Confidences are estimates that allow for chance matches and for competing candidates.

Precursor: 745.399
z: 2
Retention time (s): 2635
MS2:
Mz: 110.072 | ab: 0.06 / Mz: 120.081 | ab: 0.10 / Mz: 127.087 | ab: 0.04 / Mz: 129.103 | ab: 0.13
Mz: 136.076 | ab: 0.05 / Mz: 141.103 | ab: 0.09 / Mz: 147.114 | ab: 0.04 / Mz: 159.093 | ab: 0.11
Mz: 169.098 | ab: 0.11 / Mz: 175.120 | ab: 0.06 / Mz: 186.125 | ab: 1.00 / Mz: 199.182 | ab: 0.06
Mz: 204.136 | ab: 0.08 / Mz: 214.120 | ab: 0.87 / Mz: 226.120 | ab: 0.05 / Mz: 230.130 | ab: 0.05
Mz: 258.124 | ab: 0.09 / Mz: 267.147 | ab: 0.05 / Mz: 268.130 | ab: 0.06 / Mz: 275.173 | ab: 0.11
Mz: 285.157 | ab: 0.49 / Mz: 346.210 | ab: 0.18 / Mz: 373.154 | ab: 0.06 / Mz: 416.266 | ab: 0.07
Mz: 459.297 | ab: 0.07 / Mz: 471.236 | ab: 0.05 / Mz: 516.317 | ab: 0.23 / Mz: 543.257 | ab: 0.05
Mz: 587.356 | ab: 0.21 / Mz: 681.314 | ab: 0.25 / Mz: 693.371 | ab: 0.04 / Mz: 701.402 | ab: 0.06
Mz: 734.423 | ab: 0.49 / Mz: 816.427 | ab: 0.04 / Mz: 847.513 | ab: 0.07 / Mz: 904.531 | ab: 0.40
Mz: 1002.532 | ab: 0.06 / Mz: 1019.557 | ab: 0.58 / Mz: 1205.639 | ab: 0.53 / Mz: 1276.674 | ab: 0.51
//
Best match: NVAWDGIFAGLAAGK (0.99)
PTMs: none; Elemental formula: C69H104N18O19; Matched intensity: 87%; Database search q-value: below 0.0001; Organism: Nitratidesulfovibrio vulgaris; Measured neutral mass: 1488.783 Da; Order taken from the database: N1-V2
Peak identities:
ion	m/z
Imm-F	120.081
y1-18	129.103
y1	147.114
Imm-W	159.093
a2	186.125
y2	204.136
b2	214.120
internal AW-28	230.130
internal AW	258.124
b3-18	267.147
b3-17	268.130
y3	275.173
b3	285.157
y4	346.210
internal AWD	373.154
y5	459.297
b4	471.236
y6	516.317
y7	587.356
y8	734.423
y9	847.513
y10	904.531
y11-17	1002.532
y11	1019.557
y12	1205.639
y13	1276.674

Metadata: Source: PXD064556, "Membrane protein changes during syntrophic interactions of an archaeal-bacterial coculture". The study's record names Nitratidesulfovibrio vulgaris str. Hildenborough and Methanococcus maripaludis S2. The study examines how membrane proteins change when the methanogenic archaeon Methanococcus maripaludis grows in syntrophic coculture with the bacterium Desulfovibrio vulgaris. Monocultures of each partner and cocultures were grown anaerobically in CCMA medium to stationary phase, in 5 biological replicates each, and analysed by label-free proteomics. The sample: material: whole cells; medium: CCMA medium, anaerobic, 37 °C; time: stationary phase. Proteolytic enzyme: trypsin. The instrument was Orbitrap Exploris 480, and the fragmentation method was HCD.